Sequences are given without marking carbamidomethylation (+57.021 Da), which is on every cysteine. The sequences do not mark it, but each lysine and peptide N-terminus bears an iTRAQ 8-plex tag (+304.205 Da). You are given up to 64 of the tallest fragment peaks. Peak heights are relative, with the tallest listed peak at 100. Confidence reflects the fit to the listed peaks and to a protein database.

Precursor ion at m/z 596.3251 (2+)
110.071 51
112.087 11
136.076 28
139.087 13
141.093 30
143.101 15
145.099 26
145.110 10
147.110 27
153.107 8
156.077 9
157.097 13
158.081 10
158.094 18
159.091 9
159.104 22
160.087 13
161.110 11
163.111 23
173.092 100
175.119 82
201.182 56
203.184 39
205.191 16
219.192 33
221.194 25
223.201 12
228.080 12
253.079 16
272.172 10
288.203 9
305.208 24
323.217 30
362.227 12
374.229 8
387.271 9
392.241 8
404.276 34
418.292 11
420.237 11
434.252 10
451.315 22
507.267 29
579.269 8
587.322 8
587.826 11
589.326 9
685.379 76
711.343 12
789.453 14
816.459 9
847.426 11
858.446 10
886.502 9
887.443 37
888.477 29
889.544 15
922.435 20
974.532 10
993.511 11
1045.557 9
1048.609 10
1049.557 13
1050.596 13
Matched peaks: 175.12: y1 +R; 685.38: y6; 392.24: b1 +S; 507.27: b2 +D; 847.43: b5 +GPW; 158.09: y1-NH3; 587.32: precursor-H2O++; 112.09: immonium R-NH3; 159.09: immonium W; 587.83: precursor-H2O++ isotope
Proposed sequence: SDGPWLGR
Conf.: 95%
Calculated monoisotopic mass: 1190.6351 Da
Precursor mass error: +0.5 ppm
Intensity explained: 20%
Bond coverage: 4 of 7
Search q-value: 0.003
Protein: Putative basement membrane-specific heparan sulfate proteoglycan core protein-like (C7M84_024879, A0A423TZT5)
Species: Penaeus vannamei
Cleavage: one end was not made by the enzyme

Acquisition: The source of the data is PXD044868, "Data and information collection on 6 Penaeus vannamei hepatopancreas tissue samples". Source species: Penaeus vannamei. Enzymatic digestion was performed using trypsin. Source instrument: Q Exactive HF.